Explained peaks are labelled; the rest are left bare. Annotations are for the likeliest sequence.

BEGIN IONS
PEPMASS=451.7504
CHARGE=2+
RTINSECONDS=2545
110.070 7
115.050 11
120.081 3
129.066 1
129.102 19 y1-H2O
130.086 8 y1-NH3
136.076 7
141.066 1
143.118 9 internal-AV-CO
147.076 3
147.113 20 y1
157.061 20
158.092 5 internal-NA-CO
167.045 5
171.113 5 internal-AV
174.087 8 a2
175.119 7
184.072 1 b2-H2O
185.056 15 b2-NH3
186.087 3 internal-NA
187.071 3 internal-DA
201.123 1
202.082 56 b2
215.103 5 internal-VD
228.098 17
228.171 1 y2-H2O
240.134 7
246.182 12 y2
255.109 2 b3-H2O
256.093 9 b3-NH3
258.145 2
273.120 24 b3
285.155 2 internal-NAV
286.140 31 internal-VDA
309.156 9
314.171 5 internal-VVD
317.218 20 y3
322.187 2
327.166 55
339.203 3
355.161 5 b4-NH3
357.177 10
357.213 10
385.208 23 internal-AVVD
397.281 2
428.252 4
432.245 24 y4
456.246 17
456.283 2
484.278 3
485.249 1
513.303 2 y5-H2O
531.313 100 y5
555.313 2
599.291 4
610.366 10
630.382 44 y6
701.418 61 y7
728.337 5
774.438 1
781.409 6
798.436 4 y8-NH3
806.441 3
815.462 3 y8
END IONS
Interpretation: SNAVVDAVK (0.99)
Formula: C38H67N11O14
Matched intensity: 69%
Bond coverage: 8 of 8

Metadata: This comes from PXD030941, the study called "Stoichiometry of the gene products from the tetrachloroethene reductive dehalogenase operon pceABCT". The digesting enzyme was trypsin. The mass spectrometer used for acquisition was Orbitrap Exploris 480.